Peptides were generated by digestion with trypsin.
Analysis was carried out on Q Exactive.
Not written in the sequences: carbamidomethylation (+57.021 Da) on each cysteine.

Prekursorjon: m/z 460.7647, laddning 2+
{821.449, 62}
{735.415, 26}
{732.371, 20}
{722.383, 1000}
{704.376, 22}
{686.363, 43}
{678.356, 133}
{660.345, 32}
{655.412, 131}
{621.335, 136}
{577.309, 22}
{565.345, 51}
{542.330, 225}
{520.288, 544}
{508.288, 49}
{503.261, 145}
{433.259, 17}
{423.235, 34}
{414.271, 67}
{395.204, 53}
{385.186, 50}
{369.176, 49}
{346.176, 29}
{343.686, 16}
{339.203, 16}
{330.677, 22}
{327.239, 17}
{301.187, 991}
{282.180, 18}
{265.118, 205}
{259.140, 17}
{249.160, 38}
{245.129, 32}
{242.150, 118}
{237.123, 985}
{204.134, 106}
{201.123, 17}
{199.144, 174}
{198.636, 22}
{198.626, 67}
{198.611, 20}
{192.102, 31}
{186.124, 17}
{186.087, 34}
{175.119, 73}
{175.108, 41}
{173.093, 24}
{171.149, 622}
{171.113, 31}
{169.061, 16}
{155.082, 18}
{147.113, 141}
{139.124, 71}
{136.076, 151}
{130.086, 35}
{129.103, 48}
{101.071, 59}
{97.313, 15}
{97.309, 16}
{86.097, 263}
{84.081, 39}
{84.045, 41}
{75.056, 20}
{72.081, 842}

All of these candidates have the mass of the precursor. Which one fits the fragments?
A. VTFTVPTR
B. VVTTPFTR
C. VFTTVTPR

B fits best. Count of matched b and y ions: 3 for A, 7 for B and 2 for C.

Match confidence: 0.99
Marked peaks:
mz,ion
175.119,y1
423.235,y3
520.288,y4
621.335,y5
722.383,y6
821.449,y7
199.144,b2
259.140,y2-NH3
503.261,y4-NH3
704.376,y6-H2O
282.180,b3-H2O
171.149,a2
201.123,int. VT
245.129,int. PF
346.176,int. TPF
72.081,imm. V